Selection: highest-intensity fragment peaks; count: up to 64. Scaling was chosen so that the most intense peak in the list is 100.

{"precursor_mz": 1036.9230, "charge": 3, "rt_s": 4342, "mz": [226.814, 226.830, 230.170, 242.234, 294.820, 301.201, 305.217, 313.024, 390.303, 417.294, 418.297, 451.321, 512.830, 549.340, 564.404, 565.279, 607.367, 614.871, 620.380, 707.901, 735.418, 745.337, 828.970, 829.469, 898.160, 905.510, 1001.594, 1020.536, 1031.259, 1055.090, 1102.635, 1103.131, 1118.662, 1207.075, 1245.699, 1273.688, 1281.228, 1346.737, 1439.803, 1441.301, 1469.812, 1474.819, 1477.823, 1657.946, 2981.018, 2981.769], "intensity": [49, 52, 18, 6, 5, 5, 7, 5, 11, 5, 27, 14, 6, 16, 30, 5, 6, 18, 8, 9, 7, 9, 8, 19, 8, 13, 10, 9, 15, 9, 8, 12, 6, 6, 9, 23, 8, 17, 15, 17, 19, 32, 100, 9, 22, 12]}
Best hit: (+304.21)-IMAGIDK(+304.21)DIEGEARPQPDIK(+304.21)
Confidence: 99%
Mods: a TMTpro tag on the N-terminus, a TMTpro tag on K7 and a TMTpro tag on K20
Precursor mass error: +0.0 ppm
Share of listed intensity explained: 28%
Bonds covered: 11 of 19
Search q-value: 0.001
Neutral mass: 3107.747 Da
Order not shown by the fragments: G4-D6, K7-D8, I9-E10, G11-E12, A13-R14, Q16-D18
Interpreted peaks: y1+ at 451.321, y2+ at 564.404, y6+ at 1001.594, y8++ at 614.871, y10++ at 707.901, y12++ at 828.970, y14++ at 1102.635, b1+ at 418.297, b2+ at 549.340, b3+ at 620.380, b6+ at 905.510, b15++ at 1103.131, a1+ at 390.303, precursor-NH3+++ at 1031.259, whole tag at 305.217

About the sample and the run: Proteolytic enzyme: trypsin. Source instrument: Orbitrap Fusion Lumos.